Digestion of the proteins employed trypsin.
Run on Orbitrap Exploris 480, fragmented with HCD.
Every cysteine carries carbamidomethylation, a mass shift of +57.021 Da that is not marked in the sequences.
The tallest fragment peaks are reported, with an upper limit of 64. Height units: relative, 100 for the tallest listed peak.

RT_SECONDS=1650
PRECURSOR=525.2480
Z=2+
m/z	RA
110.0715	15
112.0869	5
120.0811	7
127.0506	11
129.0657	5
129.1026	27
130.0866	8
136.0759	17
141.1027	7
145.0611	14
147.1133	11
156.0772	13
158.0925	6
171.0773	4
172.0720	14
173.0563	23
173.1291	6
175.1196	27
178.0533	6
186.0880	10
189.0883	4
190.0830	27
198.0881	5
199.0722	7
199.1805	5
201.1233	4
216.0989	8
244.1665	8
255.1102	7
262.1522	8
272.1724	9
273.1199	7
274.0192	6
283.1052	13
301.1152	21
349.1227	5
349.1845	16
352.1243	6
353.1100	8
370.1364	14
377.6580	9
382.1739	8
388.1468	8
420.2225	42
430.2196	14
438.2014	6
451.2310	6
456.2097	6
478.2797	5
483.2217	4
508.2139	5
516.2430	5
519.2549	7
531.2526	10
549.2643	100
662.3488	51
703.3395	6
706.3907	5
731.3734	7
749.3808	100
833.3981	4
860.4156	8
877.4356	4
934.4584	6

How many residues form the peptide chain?
Peptide length = 10 residues.

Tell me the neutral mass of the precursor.
1048.481 Da, the result of (m/z minus 1.00728) times 2.

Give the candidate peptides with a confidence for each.
* N[+0.9840]GQSIEASSR (prob. 99%)

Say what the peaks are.
112.09 is immonium R-17, 145.06 is a2, 158.09 is y1-17, 173.06 is b2, 173.13 is int(SI-28), 175.12 is y1, 186.09 is int(GQ), 198.09 is int(QS-18), 201.12 is int(SI), 216.10 is int(QS), 262.15 is y2, 273.12 is a3, 283.11 is b3-18, 301.12 is b3, 349.18 is y3, 370.14 is b4-18, 388.15 is b4, 420.22 is y4, 430.22 is y8-18(2+), 483.22 is b5-18, 516.24 is parent-18(2+), 531.25 is y5-18, 549.26 is y5, 662.35 is y6, 731.37 is y7-18, 749.38 is y7, 860.42 is y8-17, 877.44 is y8, 934.46 is y9

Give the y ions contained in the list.
y1, y2, y3, y4, y5, y6, y7, y8 and y9.